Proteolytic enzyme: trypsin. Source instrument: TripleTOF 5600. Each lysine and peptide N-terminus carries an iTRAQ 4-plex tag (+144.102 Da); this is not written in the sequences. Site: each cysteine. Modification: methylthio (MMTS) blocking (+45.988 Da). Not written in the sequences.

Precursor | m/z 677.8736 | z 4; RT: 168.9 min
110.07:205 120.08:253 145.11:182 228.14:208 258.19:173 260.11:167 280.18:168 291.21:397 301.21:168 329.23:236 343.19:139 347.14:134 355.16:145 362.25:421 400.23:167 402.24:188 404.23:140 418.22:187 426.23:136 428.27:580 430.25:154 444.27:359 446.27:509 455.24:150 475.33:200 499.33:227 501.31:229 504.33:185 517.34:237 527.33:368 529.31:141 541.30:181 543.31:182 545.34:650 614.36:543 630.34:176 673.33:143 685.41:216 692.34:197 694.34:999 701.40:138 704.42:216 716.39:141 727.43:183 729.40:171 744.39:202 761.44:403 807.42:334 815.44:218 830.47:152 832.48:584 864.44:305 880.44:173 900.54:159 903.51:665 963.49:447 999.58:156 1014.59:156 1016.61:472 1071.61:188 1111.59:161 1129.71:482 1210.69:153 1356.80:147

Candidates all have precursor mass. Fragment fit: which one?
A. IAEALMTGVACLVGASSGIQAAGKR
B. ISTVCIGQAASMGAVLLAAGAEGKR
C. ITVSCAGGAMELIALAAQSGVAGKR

Answer: B
Matches (b and y ions) = 4 for A, 13 for B and 4 for C.

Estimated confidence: 99%
Matched peaks:
intact tag 145.11
b1 258.19
int MGA 260.11
int ASMG 347.14
b3-18 428.27
b3 446.27
y3 504.33
b4-18 527.33
b4 545.34
b5 694.34
y5 704.42
y6 761.44
b6 807.42
y7-17 815.44
y7 832.48
b7 864.44
y8 903.51
y9-17 999.58
y9 1016.61
y13 1356.80